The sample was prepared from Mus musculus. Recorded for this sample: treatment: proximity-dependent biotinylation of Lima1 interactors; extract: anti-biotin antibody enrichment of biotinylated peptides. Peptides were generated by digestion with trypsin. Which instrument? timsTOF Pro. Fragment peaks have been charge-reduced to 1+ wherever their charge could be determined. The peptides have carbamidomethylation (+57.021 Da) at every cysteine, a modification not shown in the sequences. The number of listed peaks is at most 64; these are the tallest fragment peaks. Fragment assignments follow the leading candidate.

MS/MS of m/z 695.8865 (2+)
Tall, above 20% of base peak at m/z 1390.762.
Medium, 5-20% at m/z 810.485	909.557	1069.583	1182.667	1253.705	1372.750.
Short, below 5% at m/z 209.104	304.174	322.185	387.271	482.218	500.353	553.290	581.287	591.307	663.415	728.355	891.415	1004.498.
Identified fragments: 209.104 (b2), 304.174 (b3-H2O), 322.185 (b3), 387.271 (y3), 482.218 (b4), 500.353 (y4), 553.290 (a5), 581.287 (b5), 663.415 (y5), 728.355 (b6), 810.485 (y6), 891.415 (b7), 909.557 (y7), 1004.498 (b8), 1069.583 (y8), 1182.667 (y9), 1253.705 (y10), 1390.762 (precursor)
Suggested sequence: HAICVFYLVLR (confident)
Molecular formula: C66H103N17O14S | Calculated monoisotopic mass: 1389.7591 Da | Matched intensity: 95% | Bond coverage: 8 of 10 | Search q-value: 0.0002 | Observed mass: 1389.758 Da